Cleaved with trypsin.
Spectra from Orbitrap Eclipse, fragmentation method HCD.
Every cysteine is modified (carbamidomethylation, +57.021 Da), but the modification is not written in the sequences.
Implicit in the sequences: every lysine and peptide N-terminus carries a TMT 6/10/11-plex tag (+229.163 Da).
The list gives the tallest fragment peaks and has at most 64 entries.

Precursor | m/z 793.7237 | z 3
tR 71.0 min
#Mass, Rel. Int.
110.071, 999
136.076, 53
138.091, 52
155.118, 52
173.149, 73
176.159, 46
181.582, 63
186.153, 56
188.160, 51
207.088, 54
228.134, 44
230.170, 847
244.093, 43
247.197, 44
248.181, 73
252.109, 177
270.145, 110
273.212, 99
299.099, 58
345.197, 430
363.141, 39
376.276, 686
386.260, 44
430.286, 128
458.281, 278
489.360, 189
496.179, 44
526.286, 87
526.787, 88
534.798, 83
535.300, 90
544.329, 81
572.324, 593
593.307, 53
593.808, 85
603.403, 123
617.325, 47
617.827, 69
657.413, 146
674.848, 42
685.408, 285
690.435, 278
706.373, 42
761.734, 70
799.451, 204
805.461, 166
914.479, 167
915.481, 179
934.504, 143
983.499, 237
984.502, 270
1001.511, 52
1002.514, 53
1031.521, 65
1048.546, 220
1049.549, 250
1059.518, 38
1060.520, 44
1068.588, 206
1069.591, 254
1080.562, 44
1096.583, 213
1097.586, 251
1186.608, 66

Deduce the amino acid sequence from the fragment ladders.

The precursor at m/z 793.7237, charge 3+, has a neutral mass of 2378.149 Da.

y ions read from the C-terminal end; the starting point is water plus a proton (19.018):
y1 376.276: +357.258 = K(+229.16)
y2 489.360: +113.084 = L/I
y3 603.403: +114.043 = N
y4 690.435: +87.032 = S
y5 805.461: +115.026 = D
y6 934.504: +129.043 = E
y7 1048.546: +114.042 = N
How far from the last y ion to MH+? 1330.61 = a gap, left open

b-ion ladder, read starting at the N-terminus, from a single proton (1.007):
b1 345.197: +344.190 = D with the terminal +229.16
b2 458.281: +113.084 = L/I
b3 572.324: +114.043 = N
b4 685.408: +113.084 = L/I
b5 799.451: +114.043 = N
b6 914.479: +115.028 = D

Given the precursor mass, the b ion at 914.479 and the y ion at 1048.546 break bonds that are 417.14 apart: a gap, left open

Sequence with mass gaps: DLNLND{417.14}NEDSNLK. Any L could be I.

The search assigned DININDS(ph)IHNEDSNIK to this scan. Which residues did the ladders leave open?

S(ph)IH weighs 417.141, for the gap of 417.14.
Whole peptide: calculated 2378.152 Da, measured 2378.149.

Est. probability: 99%
Assignments:
110.071: immonium H
230.170: intact tag
376.276: y1
572.324: b3
345.197: b1
685.408: b4
458.281: b2
690.435: y4
984.502: b7-H3PO4 isotope
1097.586: b8-H3PO4 isotope
1049.549: y7 isotope
983.499: b7-H3PO4
1048.546: y7
1096.583: b8-H3PO4
799.451: b5
489.360: y2
915.481: b6 isotope
252.109: internal HN
914.479: b6
805.461: y5
657.413: a4
934.504: y6
430.286: a2
603.403: y3
544.329: a3
617.827: b9-H3PO4^2+ isotope
1031.521: y7-NH3
593.307: y8^2+
617.325: b9-H3PO4^2+
496.179: internal HNED
228.134: internal IN
244.093: internal NE